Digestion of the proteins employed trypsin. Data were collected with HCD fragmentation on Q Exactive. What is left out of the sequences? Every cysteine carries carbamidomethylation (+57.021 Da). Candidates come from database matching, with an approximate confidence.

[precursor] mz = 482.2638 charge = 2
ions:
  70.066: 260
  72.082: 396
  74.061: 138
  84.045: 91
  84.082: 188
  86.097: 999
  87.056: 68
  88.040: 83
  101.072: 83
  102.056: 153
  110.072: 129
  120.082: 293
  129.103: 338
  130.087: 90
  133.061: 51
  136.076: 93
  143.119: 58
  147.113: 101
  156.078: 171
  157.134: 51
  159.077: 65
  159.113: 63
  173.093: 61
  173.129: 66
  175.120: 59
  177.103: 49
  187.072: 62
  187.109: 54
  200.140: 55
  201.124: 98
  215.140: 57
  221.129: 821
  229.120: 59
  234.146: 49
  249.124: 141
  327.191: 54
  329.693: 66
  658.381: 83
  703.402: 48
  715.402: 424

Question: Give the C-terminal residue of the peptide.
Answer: K, lysine.

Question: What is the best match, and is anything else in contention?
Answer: TFGPDIVSK
Confidence: good

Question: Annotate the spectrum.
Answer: 70.066 = imm(P), 72.082 = imm(V), 74.061 = a(1), 84.082 = imm(K-NH3), 86.097 = imm(L/I), 88.040 = imm(D), 120.082 = imm(F), 129.103 = y(1)-H2O, 130.087 = y(1)-NH3, 147.113 = y(1), 159.113 = internal VS-CO, 187.109 = internal VS, 201.124 = internal DI-CO, 215.140 = y(4)-NH3^2, 221.129 = a(2), 229.120 = internal DI, 234.146 = y(2), 249.124 = b(2), 329.693 = y(6)^2, 658.381 = y(6), 715.402 = y(7)